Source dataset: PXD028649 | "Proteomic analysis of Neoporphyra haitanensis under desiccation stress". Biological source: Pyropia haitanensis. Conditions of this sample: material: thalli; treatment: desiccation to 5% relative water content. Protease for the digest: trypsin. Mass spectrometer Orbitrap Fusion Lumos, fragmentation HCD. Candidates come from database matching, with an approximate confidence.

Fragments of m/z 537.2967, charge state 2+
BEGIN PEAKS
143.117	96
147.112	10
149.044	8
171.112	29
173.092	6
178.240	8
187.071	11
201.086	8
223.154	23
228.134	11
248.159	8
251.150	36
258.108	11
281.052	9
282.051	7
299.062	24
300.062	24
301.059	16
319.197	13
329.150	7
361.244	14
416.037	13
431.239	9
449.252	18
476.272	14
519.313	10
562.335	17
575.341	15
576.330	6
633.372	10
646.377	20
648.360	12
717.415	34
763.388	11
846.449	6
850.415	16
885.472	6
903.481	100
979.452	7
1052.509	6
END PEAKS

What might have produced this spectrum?
AVGEAAVDTLK (0.99)

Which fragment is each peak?
y1 +K (147.112), y3 +TL (361.244), y4 +D (476.272), y5 +V (575.341), y6 +A (646.377), y7 +A (717.415), y8 +E (846.449), y9 +G (903.481), b2 +AV (171.112), b3 +G (228.134), y9-H2O (885.472), a2 (143.117), internal EA-CO (173.092), internal GE (187.071), internal EA (201.086), internal GEA (258.108)
Probable co-eluting peptide: HIPTIAESDETVATK (3+, m/z 537.95): y2 (248.159), b2 (251.150), y3 (319.197), b4 (449.252), y5 (519.313), b5 (562.335), b6 (633.372), y6 (648.360), y7 (763.388), y8 (850.415), y9 (979.452)